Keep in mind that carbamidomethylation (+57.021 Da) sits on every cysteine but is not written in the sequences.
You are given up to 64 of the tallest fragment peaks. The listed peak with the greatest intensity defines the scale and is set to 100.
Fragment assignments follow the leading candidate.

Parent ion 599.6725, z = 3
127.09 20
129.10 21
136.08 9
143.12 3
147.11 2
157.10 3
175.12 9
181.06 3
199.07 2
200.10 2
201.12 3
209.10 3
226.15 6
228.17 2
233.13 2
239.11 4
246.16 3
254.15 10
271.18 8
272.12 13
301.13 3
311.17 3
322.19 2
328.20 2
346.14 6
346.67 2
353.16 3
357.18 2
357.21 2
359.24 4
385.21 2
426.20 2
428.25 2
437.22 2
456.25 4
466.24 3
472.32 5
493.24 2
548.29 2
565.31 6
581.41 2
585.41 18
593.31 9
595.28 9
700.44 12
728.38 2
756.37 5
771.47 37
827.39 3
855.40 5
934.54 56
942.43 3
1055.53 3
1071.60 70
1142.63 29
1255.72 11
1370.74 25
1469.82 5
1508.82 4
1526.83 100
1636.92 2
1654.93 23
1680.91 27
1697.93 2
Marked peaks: 1526.83 = y14, 1071.60 = y9, 934.54 = y8, 771.47 = y7, 1142.63 = y10, 1680.91 = y15-NH3, 1370.74 = y12, 129.10 = int(GV-CO), 127.09 = b2-H2O++, 585.41 = y5, 272.12 = int(GVD), 700.44 = y6, 1255.72 = y11, 254.15 = b2-NH3, 136.08 = imm. Y, 175.12 = y1, 271.18 = b2, 1469.82 = y13, 472.32 = y4, 359.24 = y3, 1508.82 = y14-H2O, 157.10 = int(GV), 311.17 = b3-NH3, 301.13 = int(HY), 209.10 = int(AH), 246.16 = y2, 385.21 = int(GVDL), 437.22 = int(DLAH), 1697.93 = y15, 328.20 = b3, 322.19 = int(LAH)
Rank 1: VK[Carbamyl]GVDLAHYADLLIAR, 90%
PTMs: carbamylation on K2; Formula: C81H133N23O23; Theoretical neutral mass: 1795.9945 Da; Precursor error: +0.7 ppm; Explained intensity: 80%; Bonds covered: 15 of 15; From protein: Mannitol dehydrogenase family protein (HWQ14_17275, A0A7H8UHV9); Species: Enterobacter cloacae

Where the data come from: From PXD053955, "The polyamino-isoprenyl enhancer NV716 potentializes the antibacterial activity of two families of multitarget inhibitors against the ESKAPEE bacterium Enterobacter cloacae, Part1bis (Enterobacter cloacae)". Derived from Enterobacter cloacae. Experimental condition: strain: ATCC 23355; material: cell lysate; extract: streptavidin enrichment of click-labelled proteins. Proteins were digested with trypsin. Instrument: Q Exactive Plus. The peak lists were processed by MaxQuant, which moves fragments of known charge to their 1+ m/z.